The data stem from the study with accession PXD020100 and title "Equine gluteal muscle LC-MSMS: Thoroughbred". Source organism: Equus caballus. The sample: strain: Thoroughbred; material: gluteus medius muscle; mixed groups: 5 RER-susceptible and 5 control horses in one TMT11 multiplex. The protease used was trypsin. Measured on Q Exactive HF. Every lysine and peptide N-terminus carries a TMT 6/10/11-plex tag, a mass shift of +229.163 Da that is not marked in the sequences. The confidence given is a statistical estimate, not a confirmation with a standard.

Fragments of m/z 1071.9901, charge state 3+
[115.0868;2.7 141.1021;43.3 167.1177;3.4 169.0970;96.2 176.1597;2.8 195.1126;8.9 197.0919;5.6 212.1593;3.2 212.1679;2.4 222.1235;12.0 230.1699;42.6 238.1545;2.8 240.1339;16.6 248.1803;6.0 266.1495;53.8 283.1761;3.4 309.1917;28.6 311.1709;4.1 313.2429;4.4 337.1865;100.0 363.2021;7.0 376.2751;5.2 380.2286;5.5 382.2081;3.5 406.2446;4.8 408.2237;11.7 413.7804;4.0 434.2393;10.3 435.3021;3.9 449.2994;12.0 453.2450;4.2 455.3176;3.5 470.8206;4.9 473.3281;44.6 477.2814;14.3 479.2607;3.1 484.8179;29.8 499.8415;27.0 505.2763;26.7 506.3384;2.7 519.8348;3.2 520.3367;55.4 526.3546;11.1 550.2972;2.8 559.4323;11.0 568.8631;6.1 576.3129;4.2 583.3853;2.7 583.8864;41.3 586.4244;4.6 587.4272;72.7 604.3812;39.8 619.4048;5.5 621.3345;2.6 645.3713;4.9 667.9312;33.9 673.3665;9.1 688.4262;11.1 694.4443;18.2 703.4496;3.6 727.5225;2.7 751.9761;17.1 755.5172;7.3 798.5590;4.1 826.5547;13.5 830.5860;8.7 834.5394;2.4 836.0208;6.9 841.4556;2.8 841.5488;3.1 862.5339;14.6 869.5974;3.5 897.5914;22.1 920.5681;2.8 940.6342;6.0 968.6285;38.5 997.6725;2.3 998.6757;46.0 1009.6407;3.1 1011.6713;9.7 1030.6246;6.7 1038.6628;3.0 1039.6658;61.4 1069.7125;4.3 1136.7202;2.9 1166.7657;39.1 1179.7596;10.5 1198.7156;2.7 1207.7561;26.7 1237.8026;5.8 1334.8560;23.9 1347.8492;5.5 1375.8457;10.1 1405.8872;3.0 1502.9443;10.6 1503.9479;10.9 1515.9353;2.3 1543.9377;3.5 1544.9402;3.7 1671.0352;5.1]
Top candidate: KPAAAAAPAPAPAPAPAPAPAPAKPK
Certainty: 99%
Mods: only the fixed ones | Chemical formula: C139[13C]16H253N33[15N]4O35 | Calculated monoisotopic mass: 3212.9573 Da | Precursor mass error: -2.7 ppm | Bond coverage: 20 of 25 | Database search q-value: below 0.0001 | Protein match: Myosin light chain 1/3, skeletal muscle isoform (MYL1, F7AX54) | Protein positions: 9-34 | Stretches of unproven order: P2-A3, P10-A11, P12-A13, P14-A15, P22-A23
Annotation: 337.1865 int APAP, 169.0970 int PA, 587.4272 b1, 1039.6658 b7, 520.3367 b7++, 266.1495 int PAP, 998.6757 y5, 473.3281 y2, 141.1021 int PA-CO, 230.1699 whole tag, 583.8864 y7++, 604.3812 b9++, 1166.7657 y7, 968.6285 b6, 667.9312 y9++, 484.8179 b6++, 499.8415 y5++, 505.2763 int PAPAPA, 1207.7561 b9, 1334.8560 y9, 897.5914 b5, 694.4443 int PAPAK, 751.9761 y11++, 240.1339 int PAA, 826.5547 b4, 449.2994 b5++, 526.3546 int PAK, 688.4262 b11++, 559.4323 a1, 1503.9479 y11 iso1, 1502.9443 y11, 1179.7596 a9, 434.2393 int PAPAP, 1375.8457 b11, 1011.6713 a7, 830.5860 y3, 755.5172 b3, 836.0208 y13++, 568.8631 b8++, 940.6342 a6, 1237.8026 y8, 1347.8492 a11, 619.4048 y8++, 376.2751 y1, 1671.0352 y13, 1069.7125 y6, 453.2450 int PAAAAA, 311.1709 int PAAA, 798.5590 a4, 413.7804 b4++, 1544.9402 b13 iso1, 703.4496 y10++, 382.2081 int PAAAA, 869.5974 a5, 455.3176 y2-H2O, 1543.9377 b13, 1405.8872 y10, 1136.7202 b8, 727.5225 a3, 1515.9353 a13